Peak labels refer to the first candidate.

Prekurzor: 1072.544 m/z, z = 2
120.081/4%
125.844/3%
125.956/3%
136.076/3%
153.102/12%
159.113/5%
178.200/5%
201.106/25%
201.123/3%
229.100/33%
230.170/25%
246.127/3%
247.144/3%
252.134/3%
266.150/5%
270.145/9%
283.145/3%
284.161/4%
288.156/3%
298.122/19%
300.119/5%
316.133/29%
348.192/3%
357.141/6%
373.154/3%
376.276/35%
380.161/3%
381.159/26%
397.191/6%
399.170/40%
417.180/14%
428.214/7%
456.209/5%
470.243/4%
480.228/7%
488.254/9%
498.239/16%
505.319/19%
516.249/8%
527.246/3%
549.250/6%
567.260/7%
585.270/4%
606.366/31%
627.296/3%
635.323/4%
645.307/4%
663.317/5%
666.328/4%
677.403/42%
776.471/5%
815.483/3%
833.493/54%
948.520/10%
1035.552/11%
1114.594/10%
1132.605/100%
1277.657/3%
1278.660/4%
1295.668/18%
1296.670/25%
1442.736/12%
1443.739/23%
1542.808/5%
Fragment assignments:
immonium F 120.081
immonium Y 136.076
a2 159.113
internal PM-CO 201.106
internal TV 201.123
internal PM 229.100
cleaved tag 230.170
internal VF 247.144
b3-H2O 266.150
internal STV-H2O 270.145
b3 284.161
internal STV 288.156
internal PMS-H2O 298.122
internal PSD 300.119
internal PMS 316.133
internal TVF 348.192
internal PSDG 357.141
y1 376.276
b4-H2O 397.191
internal PMST 417.180
internal PSDGV 456.209
y2 505.319
internal PMSTV 516.249
internal PSDGVA 527.246
b6-H2O 585.270
y3 606.366
internal PMSTVF 663.317
y4 677.403
y5 776.471
y6-H2O 815.483
y6 833.493
y7 948.520
y8 1035.552
y9-H2O 1114.594
y9 1132.605
y10-H2O 1277.657
y10-H2O isotope 1278.660
y10 1295.668
y10 isotope 1296.670
y11 1442.736
Interpretation: SVPMSTVFYPSDGVATEK(+229.16) - 0.85; or SVPMTSVFYPSDGVATEK(+229.16) - 0.15
Two adjacent residues could be the other way round.
Calculated mass: 2143.0710 Da | Explained intensity: 75% | Backbone bonds with an ion: 12 of 17 | Protein: Transketolase (Tkt, P40142) | Residues: 439-456 | Taxon: Mus musculus | Residues the ladder does not order: S1-P3, M4-V7

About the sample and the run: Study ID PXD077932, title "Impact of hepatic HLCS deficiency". The sample was sourced from Mus musculus. Conditions of this sample: run type: fraction series; material: liver; genotype: Hlcs floxed; time: 24 h fasted; tmt mix: eGFP-injected control and iCre-injected Hlcs liver knockout; fraction: 15. Peptides were produced with trypsin as the protease. The instrument was Orbitrap Fusion Lumos, and the fragmentation method was HCD.